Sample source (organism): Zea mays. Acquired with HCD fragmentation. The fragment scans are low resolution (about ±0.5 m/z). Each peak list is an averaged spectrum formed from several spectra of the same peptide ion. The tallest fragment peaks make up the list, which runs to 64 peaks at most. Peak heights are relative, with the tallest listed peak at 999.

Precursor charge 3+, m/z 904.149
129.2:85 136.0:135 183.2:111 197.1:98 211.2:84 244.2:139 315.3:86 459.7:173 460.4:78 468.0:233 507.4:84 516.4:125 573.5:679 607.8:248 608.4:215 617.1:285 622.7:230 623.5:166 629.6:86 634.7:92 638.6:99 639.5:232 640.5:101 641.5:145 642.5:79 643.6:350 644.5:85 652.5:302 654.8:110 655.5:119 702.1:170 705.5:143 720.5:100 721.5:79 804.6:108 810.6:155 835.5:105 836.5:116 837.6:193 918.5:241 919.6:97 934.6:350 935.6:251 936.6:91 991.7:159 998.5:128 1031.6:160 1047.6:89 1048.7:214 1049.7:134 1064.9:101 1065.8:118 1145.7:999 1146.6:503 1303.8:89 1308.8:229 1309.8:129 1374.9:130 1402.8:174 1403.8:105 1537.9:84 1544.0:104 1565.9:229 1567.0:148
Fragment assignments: 244.2 y(2); 315.3 y(3); 639.5 y(6); 837.6 y(8); 934.6 y(9); 468.0 y(9)^2+; 991.7 y(10); 1048.7 y(11); 1308.8 y(13); 654.8 y(13)^2+; 705.5 b(7); 804.6 b(8); 918.5 b(9); 459.7 b(9)^2+; 1031.6 b(10); 516.4 b(10)^2+; 617.1 b(12)^2+; 1303.8 b(13); 652.5 b(13)^2+; 1402.8 b(14); 702.1 b(14)^2+; 129.2 y(1)-H2O; 643.6 b(13)-H2O^2+; 573.5 b(11)^2+ or y(12)^2+; 1145.7 y(12) or b(11); 1565.9 y(16) or b(15); 640.5 y(6) isotope; 919.6 b(9) isotope; 935.6 y(9) isotope; 1049.7 y(11) isotope; 1309.8 y(13) isotope; 1403.8 b(14) isotope
Likeliest peptide: PAPRPADVNINSAVYPGGPPTPVQAPK, confident
PTMs: none; Calculated mass: 2709.4238 Da; Share of listed intensity explained: 63%; Bond coverage: 14 of 26; Order not fixed by the main ion series: P1-D7, N11-S12, Y15-P16, P20-T21, P22-Q24, P26-K27